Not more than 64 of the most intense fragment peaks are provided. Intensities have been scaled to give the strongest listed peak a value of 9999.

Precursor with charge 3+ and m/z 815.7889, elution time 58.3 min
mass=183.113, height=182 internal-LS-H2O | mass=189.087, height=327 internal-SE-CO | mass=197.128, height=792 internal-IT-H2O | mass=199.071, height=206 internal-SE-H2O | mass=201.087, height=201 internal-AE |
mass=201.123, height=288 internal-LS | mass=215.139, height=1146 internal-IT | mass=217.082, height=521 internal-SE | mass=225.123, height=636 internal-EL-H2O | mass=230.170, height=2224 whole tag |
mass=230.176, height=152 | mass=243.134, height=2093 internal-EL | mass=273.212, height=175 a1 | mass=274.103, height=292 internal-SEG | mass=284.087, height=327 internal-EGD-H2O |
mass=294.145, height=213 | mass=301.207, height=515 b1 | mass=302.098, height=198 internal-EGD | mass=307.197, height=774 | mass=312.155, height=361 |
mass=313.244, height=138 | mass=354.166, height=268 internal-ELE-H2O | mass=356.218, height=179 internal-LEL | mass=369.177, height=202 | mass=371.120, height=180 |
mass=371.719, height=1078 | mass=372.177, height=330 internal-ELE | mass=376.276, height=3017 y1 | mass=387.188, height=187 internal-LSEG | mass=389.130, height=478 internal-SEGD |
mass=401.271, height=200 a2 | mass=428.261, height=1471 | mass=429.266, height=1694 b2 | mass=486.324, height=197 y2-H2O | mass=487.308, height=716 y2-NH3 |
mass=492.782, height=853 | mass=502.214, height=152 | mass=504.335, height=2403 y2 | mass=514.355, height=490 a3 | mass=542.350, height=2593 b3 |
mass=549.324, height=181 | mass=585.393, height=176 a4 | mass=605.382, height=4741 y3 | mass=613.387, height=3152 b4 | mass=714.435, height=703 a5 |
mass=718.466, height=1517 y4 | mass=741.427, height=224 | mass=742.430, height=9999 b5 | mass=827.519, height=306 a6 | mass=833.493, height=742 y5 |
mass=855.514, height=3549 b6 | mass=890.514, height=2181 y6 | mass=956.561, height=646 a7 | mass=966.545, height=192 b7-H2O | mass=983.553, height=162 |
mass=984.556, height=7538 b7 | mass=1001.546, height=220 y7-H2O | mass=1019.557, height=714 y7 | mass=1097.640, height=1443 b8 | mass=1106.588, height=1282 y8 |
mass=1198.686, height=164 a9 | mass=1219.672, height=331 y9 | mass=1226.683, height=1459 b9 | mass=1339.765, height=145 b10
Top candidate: (+229.16)-AQLAELELELSEGDITQK(+229.16)
Confidence: very strong
Not ruled out: none close
PTMs: a TMT 6/10/11-plex tag on the N-terminus and a TMT 6/10/11-plex tag on K18; Molecular formula: C101[13C]8H183N23[15N]2O37; Mass error: +1.3 ppm; Protein: Disco-interacting protein 2 homolog B (Dip2b, A0ABK0M0J6); Location: 22-39; Observed mass: 2444.345 Da

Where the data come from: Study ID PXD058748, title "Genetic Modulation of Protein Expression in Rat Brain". The analysed material came from Rattus norvegicus. Sample details: material: whole brain. Proteins were proteolysed with trypsin. The instrument in this experiment was Orbitrap Fusion; ions were fragmented by HCD.